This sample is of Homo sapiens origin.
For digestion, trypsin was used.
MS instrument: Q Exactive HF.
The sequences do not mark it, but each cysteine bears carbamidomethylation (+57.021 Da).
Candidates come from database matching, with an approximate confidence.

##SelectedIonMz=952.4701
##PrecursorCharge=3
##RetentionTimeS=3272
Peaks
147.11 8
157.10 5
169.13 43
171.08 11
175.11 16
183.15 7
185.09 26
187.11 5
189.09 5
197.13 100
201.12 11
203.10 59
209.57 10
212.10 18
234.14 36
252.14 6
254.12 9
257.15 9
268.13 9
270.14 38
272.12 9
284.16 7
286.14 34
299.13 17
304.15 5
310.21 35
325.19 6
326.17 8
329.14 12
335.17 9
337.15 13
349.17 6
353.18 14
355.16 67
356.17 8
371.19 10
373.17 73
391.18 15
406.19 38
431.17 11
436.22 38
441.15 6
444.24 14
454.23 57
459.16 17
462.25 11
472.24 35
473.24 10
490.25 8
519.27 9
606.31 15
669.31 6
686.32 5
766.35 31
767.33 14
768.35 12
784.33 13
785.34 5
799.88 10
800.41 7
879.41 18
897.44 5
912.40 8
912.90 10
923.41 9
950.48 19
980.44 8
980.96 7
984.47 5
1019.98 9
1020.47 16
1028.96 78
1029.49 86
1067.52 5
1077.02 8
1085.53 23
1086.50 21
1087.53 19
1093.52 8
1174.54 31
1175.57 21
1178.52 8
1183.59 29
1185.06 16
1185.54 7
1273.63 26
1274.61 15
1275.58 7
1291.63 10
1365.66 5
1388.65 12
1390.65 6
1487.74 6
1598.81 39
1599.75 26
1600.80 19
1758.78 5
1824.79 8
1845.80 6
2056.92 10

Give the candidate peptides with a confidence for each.
TTTSVPVLPNSCPLDVSHAICSIGDSK
Match probability: 0.99

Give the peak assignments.
- 147.11: y1
- 169.13: int(VP-CO)
- 171.08: int(TS-H2O)
- 175.11: a2
- 185.09: b2-H2O
- 187.11: int(SV)
- 189.09: int(TS)
- 197.13: int(VP)
- 201.12: int(SI)
- 203.10: b2
- 212.10: int(PN)
- 234.14: y2
- 286.14: b3-H2O
- 299.13: int(PNS)
- 304.15: b3
- 310.21: int(PVL)
- 325.19: int(LPN)
- 326.17: int(PLD)
- 349.17: y3
- 373.17: b4-H2O
- 391.18: b4
- 406.19: y4
- 459.16: int(PNSC)
- 472.24: b5-H2O
- 490.25: b5
- 519.27: y5
- 606.31: y6
- 686.32: y13-NH3++
- 766.35: y7
- 799.88: y15++
- 879.41: y8
- 923.41: y17++
- 980.44: y18++
- 1019.98: y19-H2O++
- 1020.47: y19-NH3++
- 1028.96: y19++
- 1077.02: y20-NH3++
- 1085.53: y20++
- 1087.53: y10
- 1174.54: y11
- 1183.59: y22++
- 1273.63: y12
- 1388.65: y13
- 1598.81: y15
- 2056.92: y19

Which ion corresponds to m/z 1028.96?
That's y19++ at m/z 1028.96, in other words the last 19 residues (PNSCPLDVSHAICSIGDSK), charge 2+.

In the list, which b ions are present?
b2, b3, b4 and b5.